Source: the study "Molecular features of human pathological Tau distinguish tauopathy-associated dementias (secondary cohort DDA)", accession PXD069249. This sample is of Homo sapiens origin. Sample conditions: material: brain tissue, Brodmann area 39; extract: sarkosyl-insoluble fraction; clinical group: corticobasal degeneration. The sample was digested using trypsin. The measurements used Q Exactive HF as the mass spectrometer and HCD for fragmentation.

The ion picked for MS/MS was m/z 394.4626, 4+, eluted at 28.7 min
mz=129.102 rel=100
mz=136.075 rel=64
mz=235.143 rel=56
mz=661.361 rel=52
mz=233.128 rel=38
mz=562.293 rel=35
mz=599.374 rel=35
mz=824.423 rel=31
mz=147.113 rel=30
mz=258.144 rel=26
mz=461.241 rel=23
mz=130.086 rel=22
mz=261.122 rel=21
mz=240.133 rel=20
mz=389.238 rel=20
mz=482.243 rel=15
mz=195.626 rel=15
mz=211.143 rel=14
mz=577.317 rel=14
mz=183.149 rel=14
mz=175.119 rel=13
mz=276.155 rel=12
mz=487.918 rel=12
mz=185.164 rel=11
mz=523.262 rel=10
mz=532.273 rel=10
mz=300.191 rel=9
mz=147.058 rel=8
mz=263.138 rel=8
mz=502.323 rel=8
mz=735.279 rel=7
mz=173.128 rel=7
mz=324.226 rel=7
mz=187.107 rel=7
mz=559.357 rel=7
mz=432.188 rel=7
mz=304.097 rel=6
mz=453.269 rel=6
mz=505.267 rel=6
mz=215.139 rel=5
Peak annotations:
y1 +K: 147.113
y2 +E: 276.155
y3 +L: 389.238
y4 +L: 502.323
y5 +P: 599.374
y5^2: 300.191
y11^3: 487.918
y1-H2O: 129.102
y1-NH3: 130.086
y2-H2O: 258.144
PLL internal: 324.226
KEC(+71.04) internal: 432.188
PLLE internal: 453.269
Best hit: LKEC(+71.04)C(+71.04)EKPLLEK
Probability correct: 99%
Theoretical neutral mass: 1573.8208 Da
Precursor mass error: +0.3 ppm
Cleavages seen: 6 of 11
Organism: Homo sapiens
Neutral mass: 1573.821 Da
Stretches of unproven order: K2-K7